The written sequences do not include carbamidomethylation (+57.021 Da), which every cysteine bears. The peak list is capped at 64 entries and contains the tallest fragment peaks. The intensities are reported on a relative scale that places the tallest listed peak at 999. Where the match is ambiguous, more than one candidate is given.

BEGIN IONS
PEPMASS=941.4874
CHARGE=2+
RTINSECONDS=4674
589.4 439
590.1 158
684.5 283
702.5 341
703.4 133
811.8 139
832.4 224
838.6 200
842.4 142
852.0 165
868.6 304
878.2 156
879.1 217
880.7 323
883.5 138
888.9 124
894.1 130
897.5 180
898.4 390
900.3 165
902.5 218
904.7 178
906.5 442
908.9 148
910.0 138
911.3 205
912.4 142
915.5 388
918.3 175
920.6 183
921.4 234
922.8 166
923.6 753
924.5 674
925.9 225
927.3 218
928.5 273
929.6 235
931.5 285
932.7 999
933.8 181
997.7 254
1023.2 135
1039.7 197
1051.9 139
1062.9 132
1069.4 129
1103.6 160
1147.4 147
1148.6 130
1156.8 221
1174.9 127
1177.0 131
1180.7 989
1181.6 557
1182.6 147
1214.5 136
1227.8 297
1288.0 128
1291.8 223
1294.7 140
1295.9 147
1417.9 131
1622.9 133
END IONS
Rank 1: GDMGVEIPAEDVPIAQLK
How sure: 0.60
Other contenders: none
Measured neutral mass: 1880.960 Da
Interpreted peaks:
  589.4 b6
  684.5 b7-H2O
  702.5 b7
  703.4 b7+i
  883.5 y8
  932.7 precursor-H2O²⁺
  1180.7 y11
  1181.6 y11+i
  1622.9 b16

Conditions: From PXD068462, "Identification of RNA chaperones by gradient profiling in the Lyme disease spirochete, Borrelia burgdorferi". Organism of origin: Borreliella burgdorferi. Cell lysate separated on 10-40% glycerol gradient into 20 fractions; filter-aided SDS/urea digestion with trypsin, C18 desalting; nanoAcquity BEH C18 nanoLC, LTQ Orbitrap Velos, top-10 data-dependent CID, label-free. Conditions of this sample: run type: fraction series; strain: B31-5A4; material: cell lysate; medium: BSK-II medium; extract: glycerol gradient 10-40% fraction; fraction: fraction 7. Proteins were subjected to digestion with trypsin. Setup: LTQ Orbitrap Velos, CID. Fragment tolerance: 0.5 m/z.